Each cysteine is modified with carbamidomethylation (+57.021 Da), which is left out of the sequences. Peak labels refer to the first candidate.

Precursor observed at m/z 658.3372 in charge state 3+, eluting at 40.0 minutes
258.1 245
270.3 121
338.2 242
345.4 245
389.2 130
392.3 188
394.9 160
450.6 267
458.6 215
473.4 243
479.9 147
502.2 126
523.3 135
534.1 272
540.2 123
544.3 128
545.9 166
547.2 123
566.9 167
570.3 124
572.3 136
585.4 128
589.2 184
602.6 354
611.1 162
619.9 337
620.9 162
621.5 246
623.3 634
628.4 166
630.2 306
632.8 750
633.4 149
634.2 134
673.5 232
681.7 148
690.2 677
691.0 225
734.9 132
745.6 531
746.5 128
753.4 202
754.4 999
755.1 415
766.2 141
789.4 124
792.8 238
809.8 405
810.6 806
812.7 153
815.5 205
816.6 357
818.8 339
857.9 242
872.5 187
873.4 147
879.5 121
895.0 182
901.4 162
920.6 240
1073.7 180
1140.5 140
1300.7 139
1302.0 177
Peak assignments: 345.4 is y3; 473.4 is y4; 602.6 is y5; 673.5 is y6; 394.9 is y7 2+; 632.8 is y11 2+; 690.2 is y12 2+; 754.4 is y13 2+; 818.8 is y14 2+; 338.2 is b3; 872.5 is b7; 1300.7 is b11; 745.6 is y13-H2O 2+
Sequences that fit:
  (-17.03)-QILQENYGQKDAEKVAR - 0.90
Modifications: cyclisation to pyroglutamate on the N-terminus
Chemical formula: C85H137N25O29
Explained intensity: 32%
Backbone bonds with an ion: 10 of 16

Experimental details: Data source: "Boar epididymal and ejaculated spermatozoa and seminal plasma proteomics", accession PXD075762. Species of origin: Sus scrofa domesticus. Sample conditions: strain: Pietrain; material: epididymal spermatozoa; health: mature fertile; fraction: gel band 16; extract: SDS extraction, SDS-PAGE in-gel tryptic digest. The digestion used trypsin. Acquired on LTQ Orbitrap Velos with CID. Fragment masses are of low resolution, good to about 0.5 m/z.